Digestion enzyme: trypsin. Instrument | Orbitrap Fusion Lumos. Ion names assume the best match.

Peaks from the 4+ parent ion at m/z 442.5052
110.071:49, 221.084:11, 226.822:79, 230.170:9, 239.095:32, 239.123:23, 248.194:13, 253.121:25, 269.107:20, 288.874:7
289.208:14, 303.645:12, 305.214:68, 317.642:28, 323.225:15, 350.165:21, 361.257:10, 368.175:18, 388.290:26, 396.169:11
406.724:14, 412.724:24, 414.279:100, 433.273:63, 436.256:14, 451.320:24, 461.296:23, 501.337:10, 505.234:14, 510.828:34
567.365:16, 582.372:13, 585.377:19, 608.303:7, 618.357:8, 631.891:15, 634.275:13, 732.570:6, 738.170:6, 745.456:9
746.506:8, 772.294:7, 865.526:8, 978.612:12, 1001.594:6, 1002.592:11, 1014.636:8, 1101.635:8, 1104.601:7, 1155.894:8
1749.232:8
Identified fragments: y1 +K[TMTpro] 451.320; y5++ 461.296; y6++ +V 510.828; y7++ +L 567.365; y8++ +E 631.891; b2 +HM 269.107; b3 +V 368.175; b4 +H 505.234; b4++ 253.121; b5 +E 634.275; b5++ 317.642; b3-H2O 350.165; imm. H 110.071; cleaved tag 305.214
Possible identities: {"HMVHELVSNLRK[TMTpro]": "very high, 99%"}
Formula: C71[13C]7H132N22[15N]2O20S
Theoretical neutral mass: 1765.9946 Da
Error: -1.6 ppm
Share of listed intensity explained: 36%
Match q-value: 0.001
Precursor neutral mass: 1765.992 Da